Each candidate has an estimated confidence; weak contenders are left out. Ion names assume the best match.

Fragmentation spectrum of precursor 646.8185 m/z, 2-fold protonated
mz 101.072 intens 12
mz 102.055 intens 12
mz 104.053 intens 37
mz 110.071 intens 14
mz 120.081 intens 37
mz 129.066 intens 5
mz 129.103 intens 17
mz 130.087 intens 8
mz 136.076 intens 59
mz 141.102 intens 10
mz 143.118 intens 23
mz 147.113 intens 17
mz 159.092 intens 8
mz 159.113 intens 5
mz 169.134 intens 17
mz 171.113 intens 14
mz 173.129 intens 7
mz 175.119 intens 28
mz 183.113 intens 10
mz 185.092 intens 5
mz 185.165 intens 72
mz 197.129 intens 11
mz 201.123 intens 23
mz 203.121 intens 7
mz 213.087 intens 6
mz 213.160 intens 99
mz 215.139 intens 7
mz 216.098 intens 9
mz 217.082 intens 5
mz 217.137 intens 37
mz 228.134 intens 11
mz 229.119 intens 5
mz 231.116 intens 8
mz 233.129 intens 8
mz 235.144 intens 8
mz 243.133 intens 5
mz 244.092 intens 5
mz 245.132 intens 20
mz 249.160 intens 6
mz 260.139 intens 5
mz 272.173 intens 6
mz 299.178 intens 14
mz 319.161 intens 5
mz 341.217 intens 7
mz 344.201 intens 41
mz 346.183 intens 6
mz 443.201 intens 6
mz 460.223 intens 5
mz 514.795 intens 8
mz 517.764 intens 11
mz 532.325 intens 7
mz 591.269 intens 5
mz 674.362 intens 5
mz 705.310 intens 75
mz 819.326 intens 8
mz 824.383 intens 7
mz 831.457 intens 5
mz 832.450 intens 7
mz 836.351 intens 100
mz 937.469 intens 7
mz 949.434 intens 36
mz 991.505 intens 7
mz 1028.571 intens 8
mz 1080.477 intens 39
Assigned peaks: 104.053 [immonium M], 175.119 [y1], 185.165 [a2], 203.121 [internal-VM-CO], 213.160 [b2], 217.137 [internal-MI-CO], 231.116 [internal-VM], 245.132 [internal-MI], 344.201 [b3], 346.183 [y3], 443.201 [y4-NH3], 460.223 [y4], 591.269 [y5], 705.310 [y7], 819.326 [y8-NH3], 836.351 [y8], 949.434 [y9], 1080.477 [y10]
Peptide: LVMIMGGMNGNR (confident)
Mods: none
Chemical formula: C52H93N17O15S3
Mass error: +2.0 ppm
Intensity explained: 56%
Bonds covered: 8 of 11
Order taken from the database: L1-V2, G10-N11

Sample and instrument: The protein sample was treated with trypsin for digestion. Fragmentation type: HCD.